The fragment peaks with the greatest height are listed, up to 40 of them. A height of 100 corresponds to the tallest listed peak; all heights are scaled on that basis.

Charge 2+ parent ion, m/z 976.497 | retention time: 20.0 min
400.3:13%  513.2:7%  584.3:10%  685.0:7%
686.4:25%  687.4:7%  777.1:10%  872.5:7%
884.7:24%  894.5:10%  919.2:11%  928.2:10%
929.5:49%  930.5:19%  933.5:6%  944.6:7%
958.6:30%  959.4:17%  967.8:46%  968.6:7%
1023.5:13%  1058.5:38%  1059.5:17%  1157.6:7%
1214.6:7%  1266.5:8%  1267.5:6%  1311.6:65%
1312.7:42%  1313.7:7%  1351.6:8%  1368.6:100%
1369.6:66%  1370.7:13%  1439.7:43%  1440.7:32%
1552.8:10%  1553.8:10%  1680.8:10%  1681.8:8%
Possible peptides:
1. PSSQLAGPGVEGGEGTQKPR, very strong
Explained intensity: 89%; Backbone bonds with an ion: 13 of 19; Observed mass: 1950.979 Da
Fragment annotation:
| m/z | ion |
|---|---|
| 400.3 | y3+ |
| 686.4 | y6+ |
| 872.5 | y8+ |
| 929.5 | y9+ |
| 1058.5 | y10+ |
| 1157.6 | y11+ |
| 1214.6 | y12+ |
| 1311.6 | y13+ |
| 1368.6 | y14+ |
| 685.0 | y14++ |
| 1439.7 | y15+ |
| 1552.8 | y16+ |
| 777.1 | y16++ |
| 884.7 | y18++ |
| 928.2 | y19++ |
| 513.2 | b5+ |
| 584.3 | b6+ |
| 894.5 | b10+ |
| 1023.5 | b11+ |
| 1266.5 | b14+ |
| 1351.6 | y14-NH3+ |
| 919.2 | y19-H2O++ |
| 1680.8 | b18+ or y17+ |
| 967.8 | precursor-H2O++ |
| 687.4 | y6+ isotope |
| 930.5 | y9+ isotope |
| 1059.5 | y10+ isotope |
| 1267.5 | b14+ isotope |
| 1312.7 | y13+ isotope |
| 1369.6 | y14+ isotope |
| 1440.7 | y15+ isotope |
| 1553.8 | y16+ isotope |

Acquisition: MS2 spectra: CID, acquired on Orbitrap Fusion ETD. The fragment scans are low resolution (about ±0.5 m/z). Material: synthetic peptides.